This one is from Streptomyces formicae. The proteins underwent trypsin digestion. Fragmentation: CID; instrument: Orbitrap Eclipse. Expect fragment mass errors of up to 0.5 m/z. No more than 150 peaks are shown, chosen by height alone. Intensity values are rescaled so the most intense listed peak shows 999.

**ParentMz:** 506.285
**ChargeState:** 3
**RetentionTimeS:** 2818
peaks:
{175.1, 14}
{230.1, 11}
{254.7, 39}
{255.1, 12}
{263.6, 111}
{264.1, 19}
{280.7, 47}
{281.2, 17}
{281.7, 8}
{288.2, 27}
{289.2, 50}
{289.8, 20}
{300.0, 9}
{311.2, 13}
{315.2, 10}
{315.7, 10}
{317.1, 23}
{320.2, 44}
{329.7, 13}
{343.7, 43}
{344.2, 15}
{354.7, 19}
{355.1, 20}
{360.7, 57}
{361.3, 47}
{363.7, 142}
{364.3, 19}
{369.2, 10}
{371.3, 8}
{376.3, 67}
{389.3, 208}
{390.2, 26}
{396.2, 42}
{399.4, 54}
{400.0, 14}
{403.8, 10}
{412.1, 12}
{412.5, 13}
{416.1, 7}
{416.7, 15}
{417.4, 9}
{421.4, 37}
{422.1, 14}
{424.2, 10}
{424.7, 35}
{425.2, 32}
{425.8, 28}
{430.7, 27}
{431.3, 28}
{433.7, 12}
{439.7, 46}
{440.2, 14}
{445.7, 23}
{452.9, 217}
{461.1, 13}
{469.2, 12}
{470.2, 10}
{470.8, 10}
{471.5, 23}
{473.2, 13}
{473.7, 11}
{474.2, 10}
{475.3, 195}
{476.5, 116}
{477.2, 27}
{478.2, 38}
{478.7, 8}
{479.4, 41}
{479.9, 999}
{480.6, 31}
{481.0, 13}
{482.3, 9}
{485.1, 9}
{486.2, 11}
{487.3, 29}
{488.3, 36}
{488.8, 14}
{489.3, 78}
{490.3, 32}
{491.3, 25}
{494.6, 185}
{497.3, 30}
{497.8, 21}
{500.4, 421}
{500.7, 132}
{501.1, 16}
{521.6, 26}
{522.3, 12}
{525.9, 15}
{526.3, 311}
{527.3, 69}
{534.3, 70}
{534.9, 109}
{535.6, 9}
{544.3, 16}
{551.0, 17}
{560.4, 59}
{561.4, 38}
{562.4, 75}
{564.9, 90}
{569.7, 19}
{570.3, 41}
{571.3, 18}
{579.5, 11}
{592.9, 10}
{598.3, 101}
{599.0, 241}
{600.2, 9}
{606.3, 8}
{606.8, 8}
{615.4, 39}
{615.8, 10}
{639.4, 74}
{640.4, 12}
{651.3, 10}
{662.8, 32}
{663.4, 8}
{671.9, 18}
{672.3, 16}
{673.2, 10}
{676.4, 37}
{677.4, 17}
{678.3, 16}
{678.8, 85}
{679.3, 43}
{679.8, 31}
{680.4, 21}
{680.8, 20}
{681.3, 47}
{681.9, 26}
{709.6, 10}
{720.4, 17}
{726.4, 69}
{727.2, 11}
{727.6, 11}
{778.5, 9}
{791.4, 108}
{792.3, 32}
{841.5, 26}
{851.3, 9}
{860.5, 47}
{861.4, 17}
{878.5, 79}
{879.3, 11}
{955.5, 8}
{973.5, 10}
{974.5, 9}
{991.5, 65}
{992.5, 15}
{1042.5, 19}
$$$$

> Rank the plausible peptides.
(tmtpro)-AVSNDSIHTLR
Posterior probability: 99%

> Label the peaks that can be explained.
{"288.2": "y2", "389.3": "y3", "526.3": "y4", "263.6": "y4²⁺", "639.4": "y5", "320.2": "y5²⁺", "726.4": "y6", "363.7": "y6²⁺", "841.5": "y7", "421.4": "y7²⁺", "478.2": "y8²⁺", "376.3": "b1", "475.3": "b2", "562.4": "b3", "676.4": "b4", "791.4": "b5", "396.2": "b5²⁺", "878.5": "b6", "439.7": "b6²⁺", "991.5": "b7", "564.9": "b8²⁺", "615.4": "b9²⁺", "860.5": "b6-H2O", "534.3": "a3", "500.4": "parent-H2O³⁺", "390.2": "y3 M+1", "527.3": "y4 M+1", "640.4": "y5 M+1", "677.4": "b4 M+1", "792.3": "b5 M+1", "861.4": "b6-H2O M+1", "879.3": "b6 M+1", "992.5": "b7 M+1"}

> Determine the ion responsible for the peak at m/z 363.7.
Peak at m/z 363.7, assigned y6²⁺: the last 6 residues (SIHTLR), charge 2+.